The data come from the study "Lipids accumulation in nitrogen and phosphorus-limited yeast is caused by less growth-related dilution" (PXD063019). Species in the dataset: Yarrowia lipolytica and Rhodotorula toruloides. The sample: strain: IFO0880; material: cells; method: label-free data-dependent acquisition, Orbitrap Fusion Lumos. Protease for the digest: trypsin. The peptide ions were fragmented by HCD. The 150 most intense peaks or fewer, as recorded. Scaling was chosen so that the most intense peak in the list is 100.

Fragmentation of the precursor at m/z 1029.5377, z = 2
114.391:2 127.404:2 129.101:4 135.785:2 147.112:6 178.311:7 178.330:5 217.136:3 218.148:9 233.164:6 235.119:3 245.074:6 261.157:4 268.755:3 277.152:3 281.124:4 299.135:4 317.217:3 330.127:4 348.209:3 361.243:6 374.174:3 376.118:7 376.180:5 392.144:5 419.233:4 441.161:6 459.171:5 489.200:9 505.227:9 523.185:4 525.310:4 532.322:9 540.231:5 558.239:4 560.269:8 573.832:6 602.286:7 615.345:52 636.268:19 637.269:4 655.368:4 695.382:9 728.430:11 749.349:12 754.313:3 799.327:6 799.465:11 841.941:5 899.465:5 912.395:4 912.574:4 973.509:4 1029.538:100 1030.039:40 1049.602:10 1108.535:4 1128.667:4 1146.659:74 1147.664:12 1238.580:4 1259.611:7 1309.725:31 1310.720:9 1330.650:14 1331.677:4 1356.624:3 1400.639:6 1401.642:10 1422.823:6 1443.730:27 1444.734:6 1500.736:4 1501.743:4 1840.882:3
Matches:
1) LFDEMIYPHLAIPNSVAK 0.99
Modified residues: none; Formula: C96H148N22O26S; Calculated mass: 2057.0656 Da; Mass error: -2.3 ppm; Share of listed intensity explained: 80%; Bond coverage: 13 of 17; Order taken from the database: L1-F2, H9-L10, P13-S15
Ions assigned:
precursor++ 1029.538
y11+ 1146.659
y6+ 615.345
precursor++ 13C 1030.039
y12+ 1309.725
b12+ 1443.730
b5+ 636.268
b11+ 1330.650
b6+ 749.349
y11+ 13C 1147.664
y8+ 799.465
y7+ 728.430
y10+ 1049.602
b4+ 505.227
y12+ 13C 1310.720
internal-PHLAI 532.322
y2+ 218.148
internal-DEMI 489.200
internal-DEM 376.118
b10+ 1259.611
y1+ 147.112
y11++ 573.832
y13+ 1422.823
b12+ 13C 1444.734
a2+ 233.164
internal-DE 245.074
internal-FDE 392.144
b3+ 376.180
y15++ 841.941
y16++ 899.465
b2+ 261.157
y12++ 655.368
internal-PNS-H2O 281.124
internal-PNS 299.135
y10++ 525.310
y1-H2O+ 129.101
y11-H2O+ 1128.667
internal-FDEM 523.185
b5+ 13C 637.269
internal-PH 235.119
internal-EMI 374.174
y3+ 317.217
internal-IY 277.152